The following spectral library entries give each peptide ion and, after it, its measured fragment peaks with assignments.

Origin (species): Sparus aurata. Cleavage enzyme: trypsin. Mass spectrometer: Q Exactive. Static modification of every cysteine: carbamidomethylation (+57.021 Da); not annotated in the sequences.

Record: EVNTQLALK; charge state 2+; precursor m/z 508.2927
72.081 81 imm. V
74.060 11 imm. T
84.044 19 imm. E-H2O
84.081 24 imm. K-NH3
86.097 100 imm. L/I
87.055 10 imm. N
88.039 14
101.071 16 imm. Q
102.055 15 a1
104.053 4
110.071 36
112.087 3
115.086 3
116.070 2
120.080 8
127.086 3
129.065 4
129.102 37 y1-H2O
130.049 3
130.086 17 y1-NH3
131.117 3
133.042 3
136.075 17
138.065 2
141.101 3
143.081 3
143.117 3
145.060 3
147.076 3
147.112 29 y1
155.081 2
157.133 19
169.096 4
171.076 4
173.055 8
173.128 4
175.118 11
183.112 21
183.148 2
185.091 3
185.127 5
185.164 5
186.123 10
187.107 3
187.143 19
189.086 3
195.075 2
197.127 2
199.179 9
201.122 28 a2
202.081 4
211.107 6 b2-H2O
213.085 2
213.159 2
214.118 2
215.138 3
216.097 3
223.154 7
226.117 2
227.174 3
229.117 6 b2
230.141 4
234.143 2
242.149 3
244.128 8
244.164 2
245.075 4
251.149 5
257.159 2
258.107 2
258.143 6
260.195 7 y2
262.138 3
272.122 16
275.170 6
325.149 3 b3-H2O
331.232 8 y3
385.229 4 y7-H2O²⁺
385.722 2 y7-NH3²⁺
386.201 4
404.211 2
408.139 2
425.198 3
426.196 3 b4-H2O
444.315 5 y4
482.259 3
515.292 5
519.238 8
572.372 2 y5
628.319 2
632.321 15
636.832 4
673.421 4 y6
693.373 3
694.324 2
745.405 14
787.464 6 y7
832.333 4
916.444 2
917.449 3
Estimated confidence: 99%

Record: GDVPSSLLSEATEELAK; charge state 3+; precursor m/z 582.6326
127.050 16
127.086 10
129.065 11
129.102 100 y1-H2O
130.065 35
130.086 39 y1-NH3
136.075 76
142.060 19
143.117 28
145.060 12 a2
147.112 66 y1
155.081 15
157.097 23
157.133 20
159.091 50
167.081 18
169.075 11
169.096 10
169.133 15
171.112 18
173.055 35 b2
173.128 23
175.118 48
183.112 25
183.148 13
185.091 29
185.128 18
187.070 10
187.144 19
189.086 16
197.128 19
199.071 11
199.179 17
200.138 19 y2-H2O
201.122 35 y2-NH3
213.086 10
215.138 25
217.081 27
218.149 35 y2
226.118 15
227.175 10
228.133 18
229.117 12
231.097 12
233.164 12
235.106 11
236.102 9
242.149 10
243.133 10
244.128 19 a3
251.102 18
251.149 9
254.112 43 b3-H2O
256.106 20
260.196 12
262.138 15
262.150 39
270.143 12 int. SSL-H2O
272.123 50 b3
273.134 94
283.118 10
284.102 16
288.154 9 int. SSL
298.139 12
301.128 34
331.233 31 y3
339.202 10
341.217 11
357.211 25
360.139 12 int. TEE
367.196 32
385.206 41 int. PSSL
409.206 30
414.213 24
425.261 10
442.266 11 y4-H2O
460.275 29 y4
470.297 19
486.255 11
498.293 15 int. PSSLL
526.346 21
579.311 39
589.318 32 y5
645.314 10
656.326 10 b7
678.386 16
690.364 60 y6
737.882 12 y14²⁺
738.389 22
749.416 46
761.400 65 y7
816.388 15
862.500 60
869.446 15
872.436 10 y8-H2O
890.441 26 y8
959.464 20 y9-H2O
977.475 81 y9
1090.557 28 y10
1290.676 10 y12
Estimated confidence: 99%

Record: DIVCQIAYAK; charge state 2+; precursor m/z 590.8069
84.045 16 imm. Q-NH3
84.081 29 imm. K-NH3
86.097 100 imm. L/I
87.055 4
88.039 8 a1
101.071 19 imm. Q
102.055 12
104.053 13
105.066 16
110.071 22
115.086 4
117.102 4
120.080 34
129.065 6
129.102 51 y1-H2O
130.065 9
130.086 13 y1-NH3
131.117 4
133.042 8 imm. C(cam)
133.060 3
136.075 21 imm. Y
141.102 5
143.117 10
147.112 23 y1
156.101 6
157.133 4
158.092 3
159.091 21
169.096 5
169.133 3
171.112 7
173.091 3
173.128 6
175.118 18
183.112 4
183.148 5
185.091 3
185.164 3
186.123 6
187.085 4
197.128 5
199.179 5
200.138 5 y2-H2O
201.122 81 a2
209.102 5
212.102 3
213.032 4
215.138 8
218.149 10 y2
220.074 4
225.123 4
226.117 3
226.154 4
229.117 35 b2
232.110 5
235.107 4
242.149 9
242.185 5
243.133 7
244.164 9
248.069 11
260.105 7
261.154 3
289.095 8
290.130 6
306.126 6
328.186 4 b3
334.121 3
341.217 3
379.208 3
381.211 9 y3
388.164 4 int. VCQ
402.179 6 int. CQI
412.695 4
427.215 4 y7²⁺
449.179 4
452.248 13 y4
473.216 6 int. CQIA
500.281 17
519.275 4
565.332 7 y5
580.266 4
581.796 3 p-H2O²⁺
676.365 4 y6-NH3
693.389 7 y6
696.437 12
702.447 8
716.356 4
747.436 5
774.396 5
782.385 4 b7-H2O
801.514 7
824.384 6
845.392 5
853.419 19 y7
861.426 4
881.402 5
922.437 3
933.512 4
952.488 14 y8
Estimated confidence: 99%

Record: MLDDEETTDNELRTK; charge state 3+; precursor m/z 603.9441
127.086 5
129.102 13 y1-H2O
130.049 3
130.086 8 y1-NH3
136.075 13
143.117 4
145.096 17
147.112 12 y1
155.081 8
155.117 6
172.114 43
173.091 16
173.127 10
175.070 5
175.107 3
175.118 15
183.112 4
185.054 9
185.091 7
197.127 3
201.122 8
203.065 8
203.101 4
210.122 3
213.085 4
215.138 5
217.081 7
217.136 100 a2
218.149 4
219.115 22
229.117 5
231.060 17
238.117 7
241.080 4
244.164 5
245.075 11
245.130 11 b2
246.180 4
247.109 10
248.159 7 y2
256.128 19
259.091 9
270.107 4
283.142 3
288.117 4
327.164 6
342.091 4 int. DDE-H2O
344.143 6 int. LDD
348.156 3
360.101 16 int. DDE
374.116 5 int. DEE
403.228 5
404.259 11 y3
432.279 3
471.134 3
487.321 3
489.143 8 int. DDEE
508.750 5
516.312 3
517.343 14 y4
539.277 7 y9²⁺
550.268 4
572.297 4
590.190 3
594.791 5 y10-H2O²⁺
595.296 6 y10-H2O²⁺+i
646.385 8 y5
659.313 7 y11-H2O²⁺
668.318 9 y11²⁺
690.374 7
705.392 3
720.330 8
725.832 12 y12²⁺
730.440 8
743.401 4 y6-NH3
746.375 4
747.396 28
760.426 27 y6
774.341 8 y13-H2O²⁺
783.344 32 y13²⁺
831.382 4
839.887 14 y14²⁺
841.475 3
844.412 4
858.427 4 y7-NH3
858.498 3
862.421 44
875.453 22 y7
897.408 3
933.458 22
948.475 4
959.553 14
976.500 31 y8
990.486 4
1005.498 4
1006.536 6
1034.505 17
1060.527 4 y9-NH3
1077.547 29 y9
1206.589 10 y10
Estimated confidence: 99%

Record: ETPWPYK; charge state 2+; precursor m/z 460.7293
69.070 2
70.066 47 imm. P
72.081 47
74.060 9 imm. T
84.045 11 imm. E-H2O
84.081 16 imm. K-NH3
86.097 100
87.056 2
88.040 3
101.071 7
101.107 2 imm. K
102.055 9 a1
104.053 5
110.071 7
113.071 2
115.087 2
120.081 30
125.071 6
129.066 2
129.102 25 y1-H2O
130.065 2
130.086 13 y1-NH3
136.075 23 imm. Y
140.070 18
143.117 3
147.112 28 y1
157.097 3
157.133 4
158.081 7
159.076 2
159.091 5 imm. W
167.081 4
168.065 2
169.133 2
171.076 2
173.128 8
175.118 8
183.112 2
183.149 2
185.091 18
185.128 2
185.164 34
187.086 2
187.143 6
197.128 3
199.180 2
201.123 6
203.102 12 a2
207.112 2
213.086 7 b2-H2O
213.159 8
215.138 6
231.097 4 b2
233.128 10
233.164 3
235.118 2
242.149 2
246.181 2
249.089 2
249.159 3
256.143 15
258.144 2
260.196 2
261.122 9
261.155 2
284.138 15
292.128 4
294.147 4
294.169 4
296.195 2
310.139 4 b3-H2O
310.175 9 y2
314.207 3
331.196 5
345.683 16 y5²⁺
377.197 2
389.216 2 y3-H2O
393.248 2
395.195 6
407.227 42 y3
430.265 2
451.757 2
468.220 2
490.279 2
494.261 4
510.265 2
521.308 2
543.349 1
573.334 2
577.276 2
587.331 6
593.306 6 y4
607.347 2
626.393 2
644.395 9
645.351 3
664.308 2
690.357 7 y5
708.392 8
808.420 2
Estimated confidence: 98%